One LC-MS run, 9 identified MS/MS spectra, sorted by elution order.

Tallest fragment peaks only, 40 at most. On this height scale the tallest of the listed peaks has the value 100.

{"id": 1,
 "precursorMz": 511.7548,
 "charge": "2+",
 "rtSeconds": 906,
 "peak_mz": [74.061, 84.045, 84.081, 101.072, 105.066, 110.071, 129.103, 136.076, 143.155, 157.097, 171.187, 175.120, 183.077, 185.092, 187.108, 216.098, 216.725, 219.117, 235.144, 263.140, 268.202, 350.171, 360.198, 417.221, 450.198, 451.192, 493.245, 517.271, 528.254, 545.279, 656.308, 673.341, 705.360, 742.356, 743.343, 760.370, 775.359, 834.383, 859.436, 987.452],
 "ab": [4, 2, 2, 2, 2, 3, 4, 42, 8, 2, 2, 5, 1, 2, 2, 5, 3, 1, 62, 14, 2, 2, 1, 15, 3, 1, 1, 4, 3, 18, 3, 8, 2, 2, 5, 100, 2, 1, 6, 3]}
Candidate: YVSQQGGQR 0.99
Chemical formula: C42H67N15O15
Theoretical neutral mass: 1021.4941 Da
Backbone bonds with an ion: 7 of 8
Observed mass: 1021.495 Da
Order not fixed by the main ion series: G7-Q8
Matched peaks:
  760.370 y7
  235.144 a2
  136.076 imm. Y
  545.279 y5
  417.221 y4
  263.140 b2
  673.341 y6
  859.436 y8
  216.098 int. SQ
  743.343 y7-NH3
  175.120 y1
  656.308 y6-NH3
  528.254 y5-NH3
  101.072 imm. Q
  742.356 y7-H2O
  350.171 b3
  84.045 imm. Q-NH3
  187.108 int. VS
  360.198 y3

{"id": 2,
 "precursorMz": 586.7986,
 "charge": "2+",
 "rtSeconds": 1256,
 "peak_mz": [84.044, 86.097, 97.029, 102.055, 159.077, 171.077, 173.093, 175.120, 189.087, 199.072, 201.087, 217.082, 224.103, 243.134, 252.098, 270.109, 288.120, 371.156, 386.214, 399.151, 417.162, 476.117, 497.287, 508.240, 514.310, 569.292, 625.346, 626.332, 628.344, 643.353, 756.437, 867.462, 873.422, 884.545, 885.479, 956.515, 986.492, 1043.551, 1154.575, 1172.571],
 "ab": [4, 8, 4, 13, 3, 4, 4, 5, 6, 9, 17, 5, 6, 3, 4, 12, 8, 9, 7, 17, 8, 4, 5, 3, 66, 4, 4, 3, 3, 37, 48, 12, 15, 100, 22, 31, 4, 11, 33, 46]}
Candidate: ESAEIEPRNK 0.99
Chemical formula: C48H81N15O19
Theoretical neutral mass: 1171.5833 Da
Backbone bonds with an ion: 6 of 9
Observed mass: 1171.583 Da
Order not fixed by the main ion series: P7-K10
Matched peaks:
  514.310 y4
  756.437 y6
  643.353 y5
  956.515 y8
  885.479 y7
  399.151 b4-H2O
  201.087 int. AE
  102.055 a1
  270.109 b3-H2O
  867.462 y7-H2O
  1043.551 y9
  199.072 b2-H2O
  86.097 imm. L/I
  417.162 b4
  288.120 b3
  189.087 a2
  217.082 b2
  497.287 y4-NH3
  173.093 int. AE-CO
  625.346 y5-H2O
  84.044 imm. E-H2O
  243.134 int. EI
  626.332 y5-NH3
  159.077 int. SA

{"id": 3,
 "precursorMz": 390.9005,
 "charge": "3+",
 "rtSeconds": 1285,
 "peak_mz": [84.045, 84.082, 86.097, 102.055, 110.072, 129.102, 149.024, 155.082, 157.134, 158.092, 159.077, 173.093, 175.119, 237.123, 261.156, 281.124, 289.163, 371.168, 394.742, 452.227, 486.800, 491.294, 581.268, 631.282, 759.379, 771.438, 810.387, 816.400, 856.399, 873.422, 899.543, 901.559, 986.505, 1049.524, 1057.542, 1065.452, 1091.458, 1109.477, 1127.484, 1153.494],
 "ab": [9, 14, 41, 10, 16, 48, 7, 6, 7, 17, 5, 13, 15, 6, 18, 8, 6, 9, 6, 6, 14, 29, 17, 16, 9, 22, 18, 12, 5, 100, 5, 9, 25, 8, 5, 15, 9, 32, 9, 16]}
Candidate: SAIKPNKDGLK 0.90
Chemical formula: C51H91N15O16
Theoretical neutral mass: 1169.6768 Da
Backbone bonds with an ion: 3 of 10
Observed mass: 1169.680 Da
Order not fixed by the main ion series: S1-A2, P5-K11
Matched peaks:
  129.102 y1-H2O
  86.097 imm. L/I
  771.438 y7
  84.082 imm. K-NH3
  899.543 y8
  159.077 b2

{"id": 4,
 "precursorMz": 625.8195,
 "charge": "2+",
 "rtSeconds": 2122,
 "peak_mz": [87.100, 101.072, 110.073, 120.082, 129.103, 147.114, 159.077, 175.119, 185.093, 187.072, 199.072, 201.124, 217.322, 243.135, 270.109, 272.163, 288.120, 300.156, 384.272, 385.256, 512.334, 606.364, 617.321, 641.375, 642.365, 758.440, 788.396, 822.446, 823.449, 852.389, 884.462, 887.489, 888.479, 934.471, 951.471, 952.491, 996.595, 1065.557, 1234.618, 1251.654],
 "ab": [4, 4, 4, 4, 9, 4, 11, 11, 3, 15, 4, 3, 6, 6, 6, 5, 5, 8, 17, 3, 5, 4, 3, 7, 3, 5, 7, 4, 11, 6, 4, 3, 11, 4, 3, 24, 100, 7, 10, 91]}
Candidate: DAIETDAM(ox)IKK 0.90
Chemical formula: C52H91N13O20S
Theoretical neutral mass: 1249.6224 Da
Backbone bonds with an ion: 5 of 10
Observed mass: 1249.624 Da
Order not fixed by the main ion series: D1-A2, T5-D6, A7-K10
Matched peaks:
  187.072 b2
  159.077 a2
  129.103 y1-H2O
  300.156 b3
  272.163 a3
  758.440 y7-CH4SO
  147.114 y1
  606.364 y5
  822.446 y7
  934.471 y8-NH3
  887.489 y8-CH4SO
  951.471 y8

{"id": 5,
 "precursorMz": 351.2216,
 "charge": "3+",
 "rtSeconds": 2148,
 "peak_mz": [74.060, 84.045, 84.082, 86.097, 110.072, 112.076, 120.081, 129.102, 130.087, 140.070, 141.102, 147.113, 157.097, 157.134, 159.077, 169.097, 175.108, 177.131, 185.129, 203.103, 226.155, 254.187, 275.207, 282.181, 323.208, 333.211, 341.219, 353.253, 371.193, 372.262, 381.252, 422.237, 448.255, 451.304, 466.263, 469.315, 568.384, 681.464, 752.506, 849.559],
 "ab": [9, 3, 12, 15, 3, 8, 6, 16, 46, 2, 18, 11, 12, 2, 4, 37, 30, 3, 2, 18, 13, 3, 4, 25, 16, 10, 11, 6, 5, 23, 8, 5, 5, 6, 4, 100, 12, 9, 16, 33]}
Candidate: TTPAIVPPKK 0.99
Chemical formula: C49H86N12O13
Theoretical neutral mass: 1050.6437 Da
Backbone bonds with an ion: 8 of 9
Observed mass: 1050.643 Da
Order not fixed by the main ion series: none
Matched peaks:
  469.315 y4
  130.087 y1-NH3
  169.097 int. PA
  849.559 y8
  175.108 a2
  282.181 int. PAI
  372.262 y3
  203.103 b2
  141.102 int. PA-CO
  129.102 y1-H2O
  752.506 y7
  323.208 int. PPK
  86.097 imm. L/I
  226.155 int. PK
  568.384 y5
  84.082 imm. K-NH3
  147.113 y1
  681.464 y6
  74.060 y1++
  381.252 int. PAIV
  451.304 y4-H2O
  371.193 b4
  275.207 y2
  466.263 b5-H2O
  157.134 int. AI-CO
  185.129 int. AI

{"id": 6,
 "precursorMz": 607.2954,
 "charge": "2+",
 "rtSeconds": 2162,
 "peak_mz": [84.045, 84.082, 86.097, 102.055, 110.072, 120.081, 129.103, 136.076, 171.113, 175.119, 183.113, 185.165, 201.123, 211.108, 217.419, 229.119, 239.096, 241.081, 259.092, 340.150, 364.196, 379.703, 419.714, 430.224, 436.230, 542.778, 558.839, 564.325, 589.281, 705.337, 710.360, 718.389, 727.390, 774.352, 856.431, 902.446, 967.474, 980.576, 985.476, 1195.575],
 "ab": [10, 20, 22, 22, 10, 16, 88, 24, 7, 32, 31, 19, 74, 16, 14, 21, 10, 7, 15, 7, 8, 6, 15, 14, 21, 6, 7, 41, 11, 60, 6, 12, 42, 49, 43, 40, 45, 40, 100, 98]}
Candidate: EVEEYKNFR 0.99
Chemical formula: C54H80N14O18
Theoretical neutral mass: 1212.5775 Da
Backbone bonds with an ion: 7 of 8
Observed mass: 1212.576 Da
Order not fixed by the main ion series: N7-F8
Matched peaks:
  985.476 y7
  201.123 a2
  967.474 y7-H2O
  856.431 y6
  727.390 y5
  564.325 y4
  175.119 y1
  136.076 imm. Y
  102.055 a1
  436.230 y3
  229.119 b2
  84.082 imm. K-NH3
  120.081 imm. F
  211.108 b2-H2O
  259.092 int. EE
  419.714 y6-H2O++
  84.045 imm. E-H2O
  364.196 y5++
  241.081 int. EE-H2O
  340.150 b3-H2O
  710.360 y5-NH3
  542.778 y8++

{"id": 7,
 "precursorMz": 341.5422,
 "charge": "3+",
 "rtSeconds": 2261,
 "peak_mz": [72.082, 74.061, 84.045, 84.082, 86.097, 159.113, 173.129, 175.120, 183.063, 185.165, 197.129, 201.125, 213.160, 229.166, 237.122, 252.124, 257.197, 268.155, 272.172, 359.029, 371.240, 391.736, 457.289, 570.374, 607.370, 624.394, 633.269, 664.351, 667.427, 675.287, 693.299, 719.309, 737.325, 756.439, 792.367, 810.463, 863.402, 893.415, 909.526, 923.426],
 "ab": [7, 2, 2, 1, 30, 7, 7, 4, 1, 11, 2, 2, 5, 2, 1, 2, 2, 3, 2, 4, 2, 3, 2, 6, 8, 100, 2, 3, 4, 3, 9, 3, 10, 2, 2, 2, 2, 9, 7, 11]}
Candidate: IVADPRVPR 0.99
Chemical formula: C45H79N15O12
Theoretical neutral mass: 1021.6033 Da
Backbone bonds with an ion: 6 of 8
Observed mass: 1021.605 Da
Order not fixed by the main ion series: A3-D4, P5-R6
Matched peaks:
  624.394 y5
  86.097 imm. L/I
  185.165 a2
  607.370 y5-NH3
  72.082 imm. V
  909.526 y8
  213.160 b2
  175.120 y1
  810.463 y7
  371.240 y3
  272.172 y2
  197.129 int. VP

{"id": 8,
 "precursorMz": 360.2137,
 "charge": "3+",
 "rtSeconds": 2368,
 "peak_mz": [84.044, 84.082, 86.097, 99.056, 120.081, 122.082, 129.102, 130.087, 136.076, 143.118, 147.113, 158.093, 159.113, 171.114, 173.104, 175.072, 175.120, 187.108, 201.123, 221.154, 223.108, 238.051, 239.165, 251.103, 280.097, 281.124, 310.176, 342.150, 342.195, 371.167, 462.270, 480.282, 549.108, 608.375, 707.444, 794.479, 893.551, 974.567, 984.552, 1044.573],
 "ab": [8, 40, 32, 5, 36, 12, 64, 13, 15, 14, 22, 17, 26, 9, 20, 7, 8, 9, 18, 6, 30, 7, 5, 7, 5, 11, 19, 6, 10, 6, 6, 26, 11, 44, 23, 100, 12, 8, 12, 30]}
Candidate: NAVSVKGIYK 0.99
Chemical formula: C49H83N13O14
Theoretical neutral mass: 1077.6182 Da
Backbone bonds with an ion: 7 of 9
Observed mass: 1077.619 Da
Order not fixed by the main ion series: N1-A2, G7-I8
Matched peaks:
  794.479 y7
  129.102 y1-H2O
  608.375 y5
  84.082 imm. K-NH3
  86.097 imm. L/I
  480.282 y4
  159.113 int. VS-CO
  707.444 y6
  147.113 y1
  310.176 y2
  158.093 a2
  136.076 imm. Y
  143.118 int. AV-CO
  130.087 y1-NH3
  893.551 y8
  187.108 int. VS
  171.114 int. AV
  462.270 y4-H2O

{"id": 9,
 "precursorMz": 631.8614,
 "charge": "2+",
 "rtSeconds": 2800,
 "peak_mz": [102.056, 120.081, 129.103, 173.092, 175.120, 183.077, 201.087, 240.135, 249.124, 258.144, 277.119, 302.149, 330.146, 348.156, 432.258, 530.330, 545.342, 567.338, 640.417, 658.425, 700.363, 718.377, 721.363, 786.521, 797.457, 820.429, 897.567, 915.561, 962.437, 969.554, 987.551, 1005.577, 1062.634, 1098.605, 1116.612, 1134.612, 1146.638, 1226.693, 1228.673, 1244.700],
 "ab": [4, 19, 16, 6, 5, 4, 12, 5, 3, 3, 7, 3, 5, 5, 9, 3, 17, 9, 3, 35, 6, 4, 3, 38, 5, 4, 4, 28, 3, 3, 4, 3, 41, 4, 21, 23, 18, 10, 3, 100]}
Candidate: EAFEKLIREK 0.99
Chemical formula: C57H95N15O17
Theoretical neutral mass: 1261.7030 Da
Backbone bonds with an ion: 8 of 9
Observed mass: 1261.708 Da
Order not fixed by the main ion series: R8-E9
Matched peaks:
  1062.634 y8
  786.521 y6
  658.425 y5
  915.561 y7
  1116.612 b9
  120.081 imm. F
  545.342 y4
  129.103 y1-H2O
  201.087 b2
  432.258 y3
  567.338 y9++
  277.119 int. FE
  173.092 a2
  700.363 b6-H2O
  348.156 b3
  330.146 b3-H2O
  1098.605 b9-H2O
  102.056 a1
  183.077 b2-H2O
  718.377 b6
  969.554 b8-H2O
  258.144 y2-H2O
  249.124 int. FE-CO
  640.417 y5-H2O

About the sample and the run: Material from Homo sapiens was analysed. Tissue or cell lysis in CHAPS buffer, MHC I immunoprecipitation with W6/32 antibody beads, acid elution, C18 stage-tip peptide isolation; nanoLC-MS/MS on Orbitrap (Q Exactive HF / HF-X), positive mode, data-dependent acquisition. Conditions of this sample: extract: MHC class I immunoprecipitated peptides. The peptides were not produced by a protease digestion step.